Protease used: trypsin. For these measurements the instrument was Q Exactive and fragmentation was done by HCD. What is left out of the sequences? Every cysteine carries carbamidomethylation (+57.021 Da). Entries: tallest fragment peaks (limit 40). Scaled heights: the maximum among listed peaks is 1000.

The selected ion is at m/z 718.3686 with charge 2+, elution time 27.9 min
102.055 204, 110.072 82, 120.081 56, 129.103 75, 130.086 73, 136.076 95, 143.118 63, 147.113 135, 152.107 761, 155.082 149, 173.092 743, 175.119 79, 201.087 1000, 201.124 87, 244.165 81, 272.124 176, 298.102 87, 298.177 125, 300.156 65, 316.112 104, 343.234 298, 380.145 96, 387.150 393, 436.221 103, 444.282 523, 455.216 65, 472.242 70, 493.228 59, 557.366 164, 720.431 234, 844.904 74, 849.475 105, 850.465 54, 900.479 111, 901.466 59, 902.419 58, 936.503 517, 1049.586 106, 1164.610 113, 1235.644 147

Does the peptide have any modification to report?
Yes, namely crotonylation on K11.

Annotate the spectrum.
Imm-E 102.055 | y1-H2O 129.103 | y1-NH3 130.086 | Imm-Y 136.076 | y1 147.113 | a2 173.092 | b2 201.087 | IS internal 201.124 | b3 272.124 | EAD-H2O internal 298.102 | TK[+68.0262] internal 298.177 | ADI internal 300.156 | EAD internal 316.112 | y2 343.234 | SEY internal 380.145 | b4 387.150 | y3 444.282 | ISEY internal 493.228 | y4 557.366 | y5 720.431 | y6 849.475 | y7 936.503 | y8 1049.586 | y9 1164.610 | y10 1235.644

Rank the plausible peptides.
AEADISEYITK[+68.0262]K - 99%